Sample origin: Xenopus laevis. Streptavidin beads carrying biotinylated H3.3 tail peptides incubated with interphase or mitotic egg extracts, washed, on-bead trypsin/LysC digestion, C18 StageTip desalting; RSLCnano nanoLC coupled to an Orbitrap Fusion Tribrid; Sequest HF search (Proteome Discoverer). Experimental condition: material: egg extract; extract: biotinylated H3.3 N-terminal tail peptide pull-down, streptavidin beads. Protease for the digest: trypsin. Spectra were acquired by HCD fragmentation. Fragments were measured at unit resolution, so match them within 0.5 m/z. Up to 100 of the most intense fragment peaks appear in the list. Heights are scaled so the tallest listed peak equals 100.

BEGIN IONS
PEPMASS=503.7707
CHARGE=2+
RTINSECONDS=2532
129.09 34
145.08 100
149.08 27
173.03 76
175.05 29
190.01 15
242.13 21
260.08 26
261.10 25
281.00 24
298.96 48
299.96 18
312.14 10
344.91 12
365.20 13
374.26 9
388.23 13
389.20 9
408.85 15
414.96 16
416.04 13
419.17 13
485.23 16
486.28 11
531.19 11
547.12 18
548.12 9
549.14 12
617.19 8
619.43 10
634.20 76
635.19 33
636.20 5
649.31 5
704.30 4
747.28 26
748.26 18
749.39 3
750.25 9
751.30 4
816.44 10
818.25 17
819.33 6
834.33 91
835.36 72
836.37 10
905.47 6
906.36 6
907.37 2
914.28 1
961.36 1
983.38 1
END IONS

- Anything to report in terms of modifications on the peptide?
  No, nothing to report.

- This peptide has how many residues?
  It contains 9 residues.

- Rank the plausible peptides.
  TASLSQMLR
Confidence: confident, 99%

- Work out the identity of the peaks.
  145.08	a2+
173.03	b2+
175.05	y1+
242.13	b3-H2O+
260.08	b3+
374.26	y6++
419.17	y3+
547.12	y4+
617.19	y5-NH3+
634.20	y5+
635.19	y5+ 13C
747.28	y6+
834.33	y7+
905.47	y8+

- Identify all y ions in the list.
  y1, y3, y4, y5, y6, y7 and y8.